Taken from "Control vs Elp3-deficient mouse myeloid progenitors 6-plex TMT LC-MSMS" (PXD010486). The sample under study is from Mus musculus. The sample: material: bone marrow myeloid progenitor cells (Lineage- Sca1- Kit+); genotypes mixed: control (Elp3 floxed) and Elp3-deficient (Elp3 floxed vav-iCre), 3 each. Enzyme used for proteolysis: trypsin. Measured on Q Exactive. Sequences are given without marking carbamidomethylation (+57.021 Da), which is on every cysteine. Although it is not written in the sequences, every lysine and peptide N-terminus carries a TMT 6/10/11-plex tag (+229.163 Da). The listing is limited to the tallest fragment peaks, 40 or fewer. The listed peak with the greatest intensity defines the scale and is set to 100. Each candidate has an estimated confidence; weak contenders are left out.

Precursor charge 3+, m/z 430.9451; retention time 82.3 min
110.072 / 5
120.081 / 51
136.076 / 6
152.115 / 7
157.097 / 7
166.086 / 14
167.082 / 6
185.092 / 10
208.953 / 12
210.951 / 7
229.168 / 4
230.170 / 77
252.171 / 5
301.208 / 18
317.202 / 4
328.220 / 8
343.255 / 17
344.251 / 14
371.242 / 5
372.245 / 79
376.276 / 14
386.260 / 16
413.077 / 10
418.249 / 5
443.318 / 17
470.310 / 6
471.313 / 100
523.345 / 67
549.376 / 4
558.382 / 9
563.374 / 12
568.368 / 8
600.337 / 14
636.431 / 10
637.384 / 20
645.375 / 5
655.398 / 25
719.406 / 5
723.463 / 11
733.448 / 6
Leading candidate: AAVPSIKF 99%
Modified residues: only the fixed ones; Organism: Mus musculus; Order not fixed by the main ion series: none
Labelled peaks: 166.086 y1 | 523.345 y2 | 636.431 y3 | 723.463 y4 | 301.208 b1 | 372.245 b2 | 471.313 b3 | 568.368 b4 | 655.398 b5 | 563.374 b7++ | 637.384 b5-H2O | 344.251 a2 | 443.318 a3 | 157.097 int. PS-CO | 167.082 int. PS-H2O | 185.092 int. PS | 558.382 int. SIK | 120.081 imm. F | 230.170 whole tag